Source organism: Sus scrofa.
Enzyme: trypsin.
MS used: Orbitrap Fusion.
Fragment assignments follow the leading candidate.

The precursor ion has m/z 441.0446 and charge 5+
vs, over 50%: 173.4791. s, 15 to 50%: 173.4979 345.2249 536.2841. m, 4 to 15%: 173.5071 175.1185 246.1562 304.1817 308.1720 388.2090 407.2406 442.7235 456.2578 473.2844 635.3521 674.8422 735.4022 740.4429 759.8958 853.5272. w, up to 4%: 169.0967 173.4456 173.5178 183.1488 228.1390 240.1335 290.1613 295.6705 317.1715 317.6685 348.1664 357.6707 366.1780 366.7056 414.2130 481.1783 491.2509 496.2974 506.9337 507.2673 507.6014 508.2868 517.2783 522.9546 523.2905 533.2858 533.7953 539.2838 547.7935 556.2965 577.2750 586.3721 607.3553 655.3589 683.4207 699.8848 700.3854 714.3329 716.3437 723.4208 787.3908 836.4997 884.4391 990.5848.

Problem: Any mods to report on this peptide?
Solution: No, nothing to report.

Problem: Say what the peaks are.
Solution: 175.1185 y1+; 246.1562 y2+; 345.2249 y3+; 473.2844 y4+; 586.3721 y5+; 683.4207 y6+; 740.4429 y7+; 853.5272 y8+; 990.5848 y9+; 699.8848 y13++; 735.4022 y14++; 522.9546 y15+++; 308.1720 b3+; 407.2406 b4+; 536.2841 b5+; 635.3521 b6+; 366.7056 b7++; 674.8422 b13++; 759.8958 b15++; 506.9337 b15+++; 539.2838 b16+++; 456.2578 y4-NH3+; 723.4208 y7-NH3+; 836.4997 y8-NH3+; 655.3589 y12-H2O++; 290.1613 b3-H2O+; 508.2868 a5+; 607.3553 a6+; 169.0967 int PA; 240.1335 int PAA; 348.1664 int HVE-H2O; 366.1780 int HVE; 388.2090 int HHL; 577.2750 int PAAEAH; 507.2673 b15+++ iso1; 507.6014 b15+++ iso2; 523.2905 y15+++ iso1; 700.3854 y13++ iso1

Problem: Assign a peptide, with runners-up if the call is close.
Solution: GIHVEVPAAEAHHLGPLQVAR
How sure: 99%

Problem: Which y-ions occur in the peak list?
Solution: y1, y2, y3, y4, y5, y6, y7, y8, y9, y13, y14 and y15.

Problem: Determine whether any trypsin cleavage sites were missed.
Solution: No, none.

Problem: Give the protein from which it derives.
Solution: Electron transfer flavoprotein subunit beta (ETFB, Q6UAQ8), residues 86 to 106 (other genes whose proteins hold it: 1).

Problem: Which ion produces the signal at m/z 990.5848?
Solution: mz=990.5848; ion=y9+; description=the last 9 residues (HLGPLQVAR), charge 1+